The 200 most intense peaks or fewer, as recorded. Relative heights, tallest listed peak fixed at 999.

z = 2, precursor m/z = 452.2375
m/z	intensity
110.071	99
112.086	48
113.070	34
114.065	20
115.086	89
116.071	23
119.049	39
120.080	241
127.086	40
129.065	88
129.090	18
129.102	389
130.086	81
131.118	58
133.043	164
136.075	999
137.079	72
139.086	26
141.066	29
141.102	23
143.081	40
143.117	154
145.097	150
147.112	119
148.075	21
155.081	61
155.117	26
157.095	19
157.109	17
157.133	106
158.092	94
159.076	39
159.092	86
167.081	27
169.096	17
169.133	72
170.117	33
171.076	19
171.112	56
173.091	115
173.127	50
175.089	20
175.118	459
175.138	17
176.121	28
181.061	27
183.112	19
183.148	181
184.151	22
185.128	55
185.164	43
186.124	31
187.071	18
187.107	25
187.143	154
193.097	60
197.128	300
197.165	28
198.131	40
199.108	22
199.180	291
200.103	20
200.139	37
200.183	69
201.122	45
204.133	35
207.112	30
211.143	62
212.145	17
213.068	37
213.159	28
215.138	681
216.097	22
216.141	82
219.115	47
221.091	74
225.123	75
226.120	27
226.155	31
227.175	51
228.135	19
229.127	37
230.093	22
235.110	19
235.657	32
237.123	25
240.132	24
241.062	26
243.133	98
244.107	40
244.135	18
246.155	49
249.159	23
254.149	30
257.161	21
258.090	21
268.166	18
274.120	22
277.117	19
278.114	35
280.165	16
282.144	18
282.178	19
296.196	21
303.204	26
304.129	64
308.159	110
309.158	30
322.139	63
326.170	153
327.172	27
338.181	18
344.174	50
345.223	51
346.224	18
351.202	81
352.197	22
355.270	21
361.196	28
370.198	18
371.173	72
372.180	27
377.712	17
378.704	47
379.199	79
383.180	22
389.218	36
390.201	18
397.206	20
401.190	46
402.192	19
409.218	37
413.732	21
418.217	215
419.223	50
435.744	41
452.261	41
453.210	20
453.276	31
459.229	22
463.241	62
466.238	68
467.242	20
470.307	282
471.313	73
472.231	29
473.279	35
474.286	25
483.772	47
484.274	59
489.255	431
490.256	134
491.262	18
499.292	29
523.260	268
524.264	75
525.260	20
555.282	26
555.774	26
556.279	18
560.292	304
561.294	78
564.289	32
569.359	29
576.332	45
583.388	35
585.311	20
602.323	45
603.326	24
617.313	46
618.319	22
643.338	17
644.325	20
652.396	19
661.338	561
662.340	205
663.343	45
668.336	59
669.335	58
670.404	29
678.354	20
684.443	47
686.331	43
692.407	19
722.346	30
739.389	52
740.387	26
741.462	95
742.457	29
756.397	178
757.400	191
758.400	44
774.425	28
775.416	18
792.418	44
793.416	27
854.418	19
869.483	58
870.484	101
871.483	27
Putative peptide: EITAAGWR (99%)
Modified residues: none
Chemical formula: C40H62N12O12
Monoisotopic mass: 902.4610 Da
Precursor mass error: -0.6 ppm
Bond coverage: 7 of 7
Neutral mass: 902.460 Da
Termini: one end was not made by the enzyme
Order not shown by the fragments: none
Interpreted peaks: y1 = 175.12 | y2 = 361.20 | y3 = 418.22 | y4 = 489.26 | y5 = 560.29 | y6 = 661.34 | y7 = 774.43 | b2 = 243.13 | y1-H2O = 157.11 | y1-NH3 = 158.09 | y2-NH3 = 344.17 | y3-NH3 = 401.19 | y4-NH3 = 472.23 | y7-NH3 = 757.40 | y7-NH3++ = 379.20 | b2-H2O = 225.12 | b3-H2O = 326.17 | b4-H2O = 397.21 | b6-H2O = 525.26 | a2 = 215.14 | int AAG = 200.10 | R-NH3 immonium = 112.09 | W immonium = 159.09 | y1 13C = 176.12 | a2 13C = 216.14 | b2 13C = 244.14 | b3-H2O 13C = 327.17 | y3-NH3 13C = 402.19 | y3 13C = 419.22 | y4 13C = 490.26 | y4 13C2 = 491.26 | y5 13C = 561.29 | y6 13C = 662.34 | y6 13C2 = 663.34 | y7-NH3 13C = 758.40

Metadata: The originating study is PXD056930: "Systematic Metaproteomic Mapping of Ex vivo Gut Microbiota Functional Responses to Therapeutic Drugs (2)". The sample: organism: human gut metagenome; material: feces (ex vivo cultured gut microbiota). Digest: trypsin. Instrument: Orbitrap Exploris 480, HCD.